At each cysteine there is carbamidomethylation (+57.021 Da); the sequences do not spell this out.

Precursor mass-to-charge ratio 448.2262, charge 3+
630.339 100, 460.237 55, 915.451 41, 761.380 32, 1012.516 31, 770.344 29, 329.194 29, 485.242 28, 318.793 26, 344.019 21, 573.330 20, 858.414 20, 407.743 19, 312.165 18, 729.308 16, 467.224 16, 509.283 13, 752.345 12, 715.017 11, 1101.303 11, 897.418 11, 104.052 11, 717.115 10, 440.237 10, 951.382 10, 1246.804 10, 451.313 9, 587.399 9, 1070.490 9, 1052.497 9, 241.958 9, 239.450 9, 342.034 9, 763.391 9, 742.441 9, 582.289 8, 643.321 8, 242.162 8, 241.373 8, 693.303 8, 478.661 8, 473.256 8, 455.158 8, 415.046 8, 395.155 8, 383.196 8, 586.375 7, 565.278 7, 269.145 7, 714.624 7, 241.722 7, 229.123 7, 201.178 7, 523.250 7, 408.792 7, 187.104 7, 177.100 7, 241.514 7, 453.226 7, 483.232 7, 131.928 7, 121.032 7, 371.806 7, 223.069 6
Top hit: VSSGPGPMGLMGPR
Reliability: 0.99
PTMs: none; Chemical formula: C56H95N17O17S2; Calculated monoisotopic mass: 1341.6533 Da; Explained intensity: 47%; Protein match: Collagen alpha-2(I) chain (Col1a2, Q01149); Protein positions: 92-105; Taxon: Mus musculus; Peptide ends: one end was not made by the enzyme; Residues whose order the peaks leave open: V1-S2, S3-G4, G12-R14
Annotated peaks: [(104.05, "imm(M)"), (187.10, "b2+"), (312.17, "y3-NH3+"), (329.19, "y3+"), (460.24, "y4+"), (467.22, "b6-H2O+"), (485.24, "b6+"), (582.29, "b7+"), (630.34, "y6+"), (752.35, "b9-H2O+"), (761.38, "y7+"), (770.34, "b9+"), (915.45, "y9+"), (1012.52, "y10+"), (1052.50, "y11-NH3+")]

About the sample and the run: Sample source (organism): Mus musculus. The sample: strain: C57BL/6; extract: collagen, NaCl precipitated, trypsin digest. Proteolysis was carried out with trypsin. MS instrument: TripleTOF 6600.